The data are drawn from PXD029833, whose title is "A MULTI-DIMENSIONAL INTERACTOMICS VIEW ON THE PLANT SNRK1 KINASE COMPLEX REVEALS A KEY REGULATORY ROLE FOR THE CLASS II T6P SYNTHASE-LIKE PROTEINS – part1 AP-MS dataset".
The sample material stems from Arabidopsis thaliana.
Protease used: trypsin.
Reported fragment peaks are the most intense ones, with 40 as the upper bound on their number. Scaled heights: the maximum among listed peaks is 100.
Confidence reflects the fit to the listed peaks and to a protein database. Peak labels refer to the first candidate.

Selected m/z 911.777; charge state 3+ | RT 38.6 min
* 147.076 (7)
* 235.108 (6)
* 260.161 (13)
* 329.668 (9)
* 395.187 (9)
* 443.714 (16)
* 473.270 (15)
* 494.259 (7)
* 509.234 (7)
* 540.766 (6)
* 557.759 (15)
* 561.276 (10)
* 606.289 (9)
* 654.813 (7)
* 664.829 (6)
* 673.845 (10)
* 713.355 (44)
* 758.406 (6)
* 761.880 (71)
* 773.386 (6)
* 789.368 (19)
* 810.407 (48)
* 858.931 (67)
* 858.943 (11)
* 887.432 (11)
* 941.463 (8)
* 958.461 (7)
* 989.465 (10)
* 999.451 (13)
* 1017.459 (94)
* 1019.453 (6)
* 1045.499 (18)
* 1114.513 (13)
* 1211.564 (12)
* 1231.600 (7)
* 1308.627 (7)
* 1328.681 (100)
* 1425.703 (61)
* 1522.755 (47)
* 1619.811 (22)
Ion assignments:
b6(2+): 329.668
b7(2+): 395.187
b8(2+): 443.714
b9(2+): 509.234
b10(2+): 557.759
b5: 561.276
b11(2+): 606.289
b12(2+): 654.813
y13(2+): 664.829
y14(2+): 713.355
y15(2+): 761.880
y7: 773.386
b7: 789.368
y16(2+): 810.407
y17(2+): 858.931
y8: 887.432
y9: 958.461
a9: 989.465
b9-H2O: 999.451
b9: 1017.459
y10: 1045.499
b10: 1114.513
b11: 1211.564
y12: 1231.600
b12: 1308.627
y14: 1425.703
y15: 1522.755
y16: 1619.811
Match: HPTPQPMPMPPPPPSVSANSAQSQPR
Certainty: 99%
Modified residues: none; Elemental formula: C118H185N35O36S2; Theoretical neutral mass: 2732.3163 Da; Bonds covered: 14 of 25; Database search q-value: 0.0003; Residues the ladder does not order: H1-Q5, S15-V16, S20-R26